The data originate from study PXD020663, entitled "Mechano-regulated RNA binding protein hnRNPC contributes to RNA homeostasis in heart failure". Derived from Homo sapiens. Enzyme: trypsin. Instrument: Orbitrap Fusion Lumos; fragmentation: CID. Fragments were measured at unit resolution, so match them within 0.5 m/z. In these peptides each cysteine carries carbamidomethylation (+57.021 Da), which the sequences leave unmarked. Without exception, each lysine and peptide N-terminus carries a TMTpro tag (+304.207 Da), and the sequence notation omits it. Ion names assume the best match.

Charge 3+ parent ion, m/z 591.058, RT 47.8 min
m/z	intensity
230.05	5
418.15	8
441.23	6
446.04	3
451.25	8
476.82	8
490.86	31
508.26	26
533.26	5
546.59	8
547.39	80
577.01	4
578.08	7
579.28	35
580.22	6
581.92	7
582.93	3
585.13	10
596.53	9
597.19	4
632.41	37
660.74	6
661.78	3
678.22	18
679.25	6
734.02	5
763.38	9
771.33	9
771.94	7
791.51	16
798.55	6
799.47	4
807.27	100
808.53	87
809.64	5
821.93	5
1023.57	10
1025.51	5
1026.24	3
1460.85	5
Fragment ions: b3(2+) 441.23 | y6(2+) 446.04 | y1 451.25 | b4(2+) 490.86 | y2 508.26 | b5(2+) 547.39 | y3 579.28 | y3 13C 580.22 | precursor-H2O(3+) 585.13 | b6(2+) 596.53 | b7(2+) 632.41 | b8(2+) 660.74 | y4 678.22 | y4 13C 679.25 | y5 791.51
Candidates:
- KGSVLVAGK (confident)
Mods: only the fixed ones
Molecular formula: C62[13C]21H146N14[15N]6O20
Calculated monoisotopic mass: 1770.1549 Da
Share of listed intensity explained: 48%
Bonds covered: 6 of 8
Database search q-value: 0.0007
From protein: Translation initiation factor IF-2, mitochondrial (MTIF2, P46199)
Protein's organism: Homo sapiens
Residues whose order the peaks leave open: K1-S3